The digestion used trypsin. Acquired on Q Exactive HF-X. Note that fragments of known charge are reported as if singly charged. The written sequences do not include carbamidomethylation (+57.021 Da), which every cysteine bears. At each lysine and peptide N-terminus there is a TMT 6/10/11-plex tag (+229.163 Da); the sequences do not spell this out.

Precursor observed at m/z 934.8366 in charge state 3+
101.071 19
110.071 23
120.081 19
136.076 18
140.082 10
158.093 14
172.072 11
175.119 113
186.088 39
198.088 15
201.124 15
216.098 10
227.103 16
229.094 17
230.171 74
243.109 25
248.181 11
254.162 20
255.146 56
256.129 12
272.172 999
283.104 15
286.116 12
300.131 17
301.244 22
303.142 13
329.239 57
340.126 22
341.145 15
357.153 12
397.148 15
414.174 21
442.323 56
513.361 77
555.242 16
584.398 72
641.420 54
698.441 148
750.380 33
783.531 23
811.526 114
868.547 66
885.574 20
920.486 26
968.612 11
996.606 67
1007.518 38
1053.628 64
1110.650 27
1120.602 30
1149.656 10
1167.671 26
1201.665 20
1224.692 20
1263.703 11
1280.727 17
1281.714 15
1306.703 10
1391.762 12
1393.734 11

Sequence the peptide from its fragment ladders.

The 3+ precursor at m/z 934.8366 corresponds to a neutral mass of 2801.488 Da.

We read the y series from the C-terminus, starting from water plus a proton (19.018):
y1 175.119: +156.101 = R
y2 272.172: +97.053 = P
y? 750.380: +478.208 = an unassigned stretch
y? 920.486: +170.106 = tentatively A + V, or G + L/I, order unknown
y? 1007.518: +87.032 = S
y? 1120.602: +113.084 = L/I
y? 1306.703: +186.101 = tentatively S + V, order unknown
y? 1393.734: +87.031 = S
Step from the last y ion to MH+: 1408.76 = an unassigned stretch

b ions read from the N-terminal end; the starting point is a proton (1.007):
b1 329.239: +328.232 = V with the terminal +229.16
b2 442.323: +113.084 = L/I
b3 513.361: +71.038 = A
b4 584.398: +71.037 = A
b5 641.420: +57.022 = G
b6 698.441: +57.021 = G
b7 811.526: +113.085 = L/I
b8 868.547: +57.021 = G
b9 996.606: +128.059 = Q
b10 1053.628: +57.022 = G
b11 1110.650: +57.022 = G
b12 1167.671: +57.021 = G
b13 1224.692: +57.021 = G
b14 1281.714: +57.022 = G

The complement of y 1393.734 lies 128.05 from b 1281.714: Q

Partial sequence: VLAAGGLGQGGGGGQS[186.101 Da]LS[170.106 Da][478.208 Da]PR. Each L may be isoleucine.

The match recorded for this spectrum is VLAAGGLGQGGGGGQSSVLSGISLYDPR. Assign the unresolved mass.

186.101 Da is SV, whose residues add up to 186.100.
170.106 Da is GI, whose residues add up to 170.106.
478.208 Da is SLYD, whose residues add up to 478.206.
Its calculated mass is 2801.487 Da, and the precursor gives 2801.488.

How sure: 0.99
Annotation: {"101.071": "imm. Q", "136.076": "imm. Y", "158.093": "y1-NH3", "172.072": "int. GGG", "175.119": "y1", "186.088": "int. GQ", "198.088": "int. QS-H2O", "201.124": "int. LS", "216.098": "int. QS", "229.094": "int. GGGG", "230.171": "tag ion", "243.109": "int. GQG", "254.162": "y2-H2O", "255.146": "y2-NH3", "272.172": "y2", "300.131": "int. GQGG", "301.244": "a1", "329.239": "b1", "442.323": "b2", "513.361": "b3", "584.398": "b4", "641.420": "b5", "698.441": "b6", "750.380": "y6", "783.531": "a7", "811.526": "b7", "868.547": "b8", "920.486": "y8", "968.612": "a9", "996.606": "b9", "1007.518": "y9", "1053.628": "b10", "1110.650": "b11", "1120.602": "y10", "1149.656": "b12-H2O", "1167.671": "b12", "1201.665": "y11-H2O", "1224.692": "b13", "1263.703": "b14-H2O", "1281.714": "b14", "1306.703": "y12", "1391.762": "b15-H2O", "1393.734": "y13"}